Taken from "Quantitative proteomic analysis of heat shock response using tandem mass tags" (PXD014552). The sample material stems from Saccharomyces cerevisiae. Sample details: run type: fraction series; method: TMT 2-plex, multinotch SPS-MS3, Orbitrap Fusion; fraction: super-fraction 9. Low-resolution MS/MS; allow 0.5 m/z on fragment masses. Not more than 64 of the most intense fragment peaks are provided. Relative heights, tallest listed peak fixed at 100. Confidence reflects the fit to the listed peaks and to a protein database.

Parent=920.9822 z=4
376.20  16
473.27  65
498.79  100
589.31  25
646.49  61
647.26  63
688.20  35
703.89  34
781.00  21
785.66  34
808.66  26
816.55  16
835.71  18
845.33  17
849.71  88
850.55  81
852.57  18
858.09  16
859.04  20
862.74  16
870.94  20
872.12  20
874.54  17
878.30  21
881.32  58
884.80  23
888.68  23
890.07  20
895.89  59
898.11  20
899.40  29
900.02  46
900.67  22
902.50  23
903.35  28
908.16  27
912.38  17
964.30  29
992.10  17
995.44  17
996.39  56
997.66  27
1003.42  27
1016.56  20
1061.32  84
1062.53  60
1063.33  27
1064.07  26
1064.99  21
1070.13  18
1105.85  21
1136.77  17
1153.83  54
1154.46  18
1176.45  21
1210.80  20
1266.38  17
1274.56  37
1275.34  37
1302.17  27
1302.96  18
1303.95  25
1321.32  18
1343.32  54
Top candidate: no confident match
Measured neutral mass: 3679.900 Da